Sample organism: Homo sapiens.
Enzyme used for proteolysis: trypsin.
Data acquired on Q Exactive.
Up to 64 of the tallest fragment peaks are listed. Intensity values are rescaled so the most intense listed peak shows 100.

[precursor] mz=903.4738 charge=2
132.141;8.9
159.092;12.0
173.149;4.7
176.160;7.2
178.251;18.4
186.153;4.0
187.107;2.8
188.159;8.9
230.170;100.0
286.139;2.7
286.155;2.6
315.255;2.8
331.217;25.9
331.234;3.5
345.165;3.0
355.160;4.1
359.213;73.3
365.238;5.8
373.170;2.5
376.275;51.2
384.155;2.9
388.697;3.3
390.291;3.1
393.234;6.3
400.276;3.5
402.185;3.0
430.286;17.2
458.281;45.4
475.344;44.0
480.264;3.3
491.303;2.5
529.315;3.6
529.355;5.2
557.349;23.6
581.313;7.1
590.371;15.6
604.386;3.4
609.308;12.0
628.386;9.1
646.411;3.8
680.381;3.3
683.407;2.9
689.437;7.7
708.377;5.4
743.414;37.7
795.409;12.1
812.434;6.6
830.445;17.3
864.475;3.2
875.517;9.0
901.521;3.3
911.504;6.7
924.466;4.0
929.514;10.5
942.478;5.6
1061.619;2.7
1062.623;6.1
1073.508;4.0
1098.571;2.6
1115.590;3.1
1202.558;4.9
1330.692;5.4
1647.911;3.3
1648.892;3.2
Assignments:
- y1 +K(tmt), 376.28
- y2 +D, 491.30
- y3 +L, 604.39
- y5 +ME, 864.48
- y7 +SF, 1098.57
- b1 +(tmt)-Y, 393.23
- b2 +S, 480.26
- b3 +E, 609.31
- b4 +V, 708.38
- b5 +S, 795.41
- b6 +F, 942.48
- b7 +M, 1073.51
- b8 +E, 1202.56
- b6-18, 924.47
- a1, 365.24
- a3, 581.31
- a4, 680.38
- cleaved tag, 230.17
Top hit: (tmt)-YSEVSFMELDK(tmt)
Confidence in the match: near certain
Modifications: a TMT 6/10/11-plex tag on the N-terminus and a TMT 6/10/11-plex tag on K11
Chemical formula: C76[13C]8H130N14[15N]2O25S
Monoisotopic mass: 1804.9323 Da
Backbone bonds with an ion: 10 of 10
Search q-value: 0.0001
Source protein: Nuclear receptor-binding protein 2 (NRBP2, Q9NSY0)
Position in protein: 360-370
Species: Homo sapiens